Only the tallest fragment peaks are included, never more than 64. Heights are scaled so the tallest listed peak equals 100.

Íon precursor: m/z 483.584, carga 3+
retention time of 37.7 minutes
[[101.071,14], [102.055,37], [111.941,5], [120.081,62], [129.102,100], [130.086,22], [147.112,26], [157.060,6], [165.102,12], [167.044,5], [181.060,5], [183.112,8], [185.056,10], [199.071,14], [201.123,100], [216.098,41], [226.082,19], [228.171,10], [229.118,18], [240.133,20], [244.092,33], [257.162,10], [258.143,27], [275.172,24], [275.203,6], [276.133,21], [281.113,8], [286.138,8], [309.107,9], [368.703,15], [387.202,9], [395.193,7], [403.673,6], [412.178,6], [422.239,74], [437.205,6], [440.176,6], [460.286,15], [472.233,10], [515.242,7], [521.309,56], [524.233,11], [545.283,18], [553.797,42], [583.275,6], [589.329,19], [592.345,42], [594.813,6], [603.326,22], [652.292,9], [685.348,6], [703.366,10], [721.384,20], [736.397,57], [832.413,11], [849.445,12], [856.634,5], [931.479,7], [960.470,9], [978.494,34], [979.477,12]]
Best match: NEVKEQEAVFQK [99%]
Chemical formula: C63H101N17O22
Theoretical neutral mass: 1447.7307 Da
Intensity explained: 74%
Bonds covered: 10 of 11
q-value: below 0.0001
Source protein: Processing protease (BATR1942_06235, A0ABM5LWW2)
Organism: Bacillus atrophaeus
Measured neutral mass: 1447.730 Da
Order not shown by the fragments: N1-E2
Interpreted peaks:
  201.123 internal-EV-28
  129.102 y1-18
  422.239 y3
  120.081 immonium F
  521.309 y4
  553.797 y9^2
  592.345 y5
  216.098 a2
  102.055 immonium E
  978.494 y8
  244.092 b2
  258.143 y2-17
  147.112 y1
  275.172 y2
  603.326 y10^2
  130.086 y1-17
  276.133 internal-FQ
  721.384 y6
  226.082 b2-18
  229.118 internal-EV
  545.283 y9-17^2
  101.071 immonium Q
  849.445 y7
  832.413 y7-17
  257.162 y2-18
  703.366 y6-18
  228.171 internal-VK
  960.470 y8-18
  515.242 internal-KEQE
  583.275 b5-17
  594.813 y10-17^2

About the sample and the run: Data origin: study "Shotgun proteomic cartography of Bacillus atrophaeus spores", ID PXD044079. organism=Bacillus atrophaeus ATCC 9372. Sample conditions: strain: ATCC 9372; material: spores; extract: SDS-PAGE single band, trypsin digest. Protein digestion was performed with trypsin. Which instrument? Q Exactive HF.